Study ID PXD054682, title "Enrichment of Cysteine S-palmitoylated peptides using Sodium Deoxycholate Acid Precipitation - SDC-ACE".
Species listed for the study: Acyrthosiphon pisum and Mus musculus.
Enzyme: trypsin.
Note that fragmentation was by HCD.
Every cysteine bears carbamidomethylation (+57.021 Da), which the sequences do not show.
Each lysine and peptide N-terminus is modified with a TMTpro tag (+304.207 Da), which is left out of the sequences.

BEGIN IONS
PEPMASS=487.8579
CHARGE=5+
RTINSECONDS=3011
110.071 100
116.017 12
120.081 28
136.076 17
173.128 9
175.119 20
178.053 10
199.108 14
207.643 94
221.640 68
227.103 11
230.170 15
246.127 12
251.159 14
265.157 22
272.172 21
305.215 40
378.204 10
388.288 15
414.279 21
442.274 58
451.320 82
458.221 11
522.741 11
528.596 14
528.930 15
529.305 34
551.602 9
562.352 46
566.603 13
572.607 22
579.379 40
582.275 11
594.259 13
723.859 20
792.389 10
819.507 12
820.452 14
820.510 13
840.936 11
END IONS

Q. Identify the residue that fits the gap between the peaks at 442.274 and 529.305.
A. The two peaks differ by 87.031; this matches serine (S), residue mass 87.032.

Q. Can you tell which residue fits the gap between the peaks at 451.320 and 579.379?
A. Between the peaks lies a gap of 128.059, matching glutamine (Q), for which the residue mass is 128.059.

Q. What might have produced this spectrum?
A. HSPECEFVRHCIQK, 0.99

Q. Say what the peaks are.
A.
- 110.071: imm. H
- 120.081: imm. F
- 199.108: int PE-28
- 221.640: b1^2+
- 227.103: int PE
- 265.157: b2^2+
- 305.215: tag ion
- 378.204: b4^2+
- 414.279: a1
- 442.274: b1
- 451.320: y1
- 458.221: b5^2+
- 522.741: b6^2+
- 528.596: b10^3+
- 528.930: b10^3+ isotope
- 529.305: b2
- 562.352: y2-17
- 579.379: y2
- 723.859: b9^2+
- 792.389: b10^2+
- 840.936: y10^2+

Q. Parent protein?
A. Argininosuccinate synthase (Ass1, P16460, Mus musculus), residues 327 to 340.

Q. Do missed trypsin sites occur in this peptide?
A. 1 (after R9).

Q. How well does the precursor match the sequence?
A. A theoretical m/z of 487.8572 puts the error at +1.5 ppm.